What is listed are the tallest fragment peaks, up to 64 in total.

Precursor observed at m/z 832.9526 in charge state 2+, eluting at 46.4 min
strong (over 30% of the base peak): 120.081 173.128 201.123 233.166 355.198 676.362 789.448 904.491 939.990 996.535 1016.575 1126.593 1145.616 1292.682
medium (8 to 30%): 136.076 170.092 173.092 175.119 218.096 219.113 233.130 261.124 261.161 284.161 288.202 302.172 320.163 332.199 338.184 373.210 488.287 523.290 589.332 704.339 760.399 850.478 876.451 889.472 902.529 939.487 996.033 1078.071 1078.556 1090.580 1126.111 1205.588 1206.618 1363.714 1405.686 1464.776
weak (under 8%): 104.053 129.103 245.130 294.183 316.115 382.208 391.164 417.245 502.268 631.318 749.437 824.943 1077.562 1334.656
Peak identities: 175.12 is y1, 288.20 is y2, 417.25 is y3, 488.29 is y4, 589.33 is y5, 676.36 is y6, 789.45 is y7, 902.53 is y8, 1016.58 is y9, 1145.62 is y10, 1292.68 is y11, 1363.71 is y12, 1464.78 is y13, 201.12 is b2, 302.17 is b3, 373.21 is b4, 876.45 is b8, 284.16 is b3-H2O, 355.20 is b4-H2O, 502.27 is b5-H2O, 631.32 is b6-H2O, 173.13 is a2, 173.09 is internal TA, 219.11 is internal AF, 320.16 is internal TAF, 391.16 is internal FEN, 120.08 is Imm-F
First choice: SITAFENLLSTAELR
Confidence: 0.99
Molecular formula: C73H121N19O25
Precursor error: +7.5 ppm
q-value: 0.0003
Source protein: Magnesium chelatase subunit Chll (Celly_2532, F0RIK5)
Protein positions: 311-325
Observed mass: 1663.891 Da
Termini: one end was not made by the enzyme
Order not fixed by the main ion series: S1-I2

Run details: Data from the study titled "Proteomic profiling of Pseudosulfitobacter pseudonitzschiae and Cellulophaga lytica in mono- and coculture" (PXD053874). The study covers Cellulophaga lytica and Pseudosulfitobacter pseudonitzschiae. Experimental condition: material: cells from agar colonies; medium: RMAR agar (1.2% agar). Enzyme used for proteolysis: trypsin. The spectra come from Orbitrap Exploris 480, and fragmentation was by HCD.